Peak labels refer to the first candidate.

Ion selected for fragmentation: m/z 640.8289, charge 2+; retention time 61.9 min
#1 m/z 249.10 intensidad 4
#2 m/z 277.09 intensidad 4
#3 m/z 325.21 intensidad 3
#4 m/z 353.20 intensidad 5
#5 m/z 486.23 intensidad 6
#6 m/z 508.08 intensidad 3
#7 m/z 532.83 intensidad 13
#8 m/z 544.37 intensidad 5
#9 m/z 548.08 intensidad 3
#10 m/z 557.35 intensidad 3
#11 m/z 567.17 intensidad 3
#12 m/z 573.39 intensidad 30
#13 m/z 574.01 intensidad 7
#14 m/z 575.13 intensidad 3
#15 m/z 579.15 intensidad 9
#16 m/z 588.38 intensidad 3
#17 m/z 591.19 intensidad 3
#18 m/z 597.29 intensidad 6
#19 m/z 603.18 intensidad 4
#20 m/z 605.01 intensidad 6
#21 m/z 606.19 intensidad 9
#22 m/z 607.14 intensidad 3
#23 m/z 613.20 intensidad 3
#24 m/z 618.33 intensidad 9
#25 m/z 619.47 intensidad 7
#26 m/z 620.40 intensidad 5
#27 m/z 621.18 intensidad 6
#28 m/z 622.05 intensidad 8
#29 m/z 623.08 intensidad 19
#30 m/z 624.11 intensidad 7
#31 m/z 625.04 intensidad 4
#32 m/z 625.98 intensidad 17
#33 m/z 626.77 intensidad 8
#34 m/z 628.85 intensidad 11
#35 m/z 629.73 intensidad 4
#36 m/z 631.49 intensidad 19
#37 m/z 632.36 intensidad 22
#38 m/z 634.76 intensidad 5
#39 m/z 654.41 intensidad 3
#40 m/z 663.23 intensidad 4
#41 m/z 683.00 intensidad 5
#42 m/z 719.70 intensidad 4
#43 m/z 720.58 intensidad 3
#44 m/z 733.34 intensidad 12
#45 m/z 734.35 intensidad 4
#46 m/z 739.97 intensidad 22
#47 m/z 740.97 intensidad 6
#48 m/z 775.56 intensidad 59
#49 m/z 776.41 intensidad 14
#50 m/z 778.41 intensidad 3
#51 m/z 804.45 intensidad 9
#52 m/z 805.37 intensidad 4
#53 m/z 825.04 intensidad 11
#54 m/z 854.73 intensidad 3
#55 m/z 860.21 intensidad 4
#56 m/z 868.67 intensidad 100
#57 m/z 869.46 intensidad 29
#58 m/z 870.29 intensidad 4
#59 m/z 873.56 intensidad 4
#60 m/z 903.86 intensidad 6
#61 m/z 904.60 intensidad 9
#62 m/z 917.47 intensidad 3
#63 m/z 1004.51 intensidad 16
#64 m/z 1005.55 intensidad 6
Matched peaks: 249.10 [a2]; 277.09 [b2]; 618.33 [y5]; 663.23 [b6]; 733.34 [y6]; 734.35 [y6 isotope]; 804.45 [y7]; 805.37 [y7 isotope]; 873.56 [b8]; 917.47 [y8]; 1004.51 [y9]; 1005.55 [y9 isotope]
Proposed sequence: FESLADPLFNK
Confidence in the match: 0.90
Competing matches: none close
Molecular formula: C60H89N13O18
Calculated monoisotopic mass: 1279.6449 Da
Matched intensity: 12%
Bonds covered: 6 of 10
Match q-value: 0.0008
Observed mass: 1279.643 Da
Residues whose order the peaks leave open: F1-E2, P7-L8, F9-K11

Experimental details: For digestion, trypsin was used. The peptide ions were fragmented by CID. The fragment scans are low resolution (about ±0.5 m/z).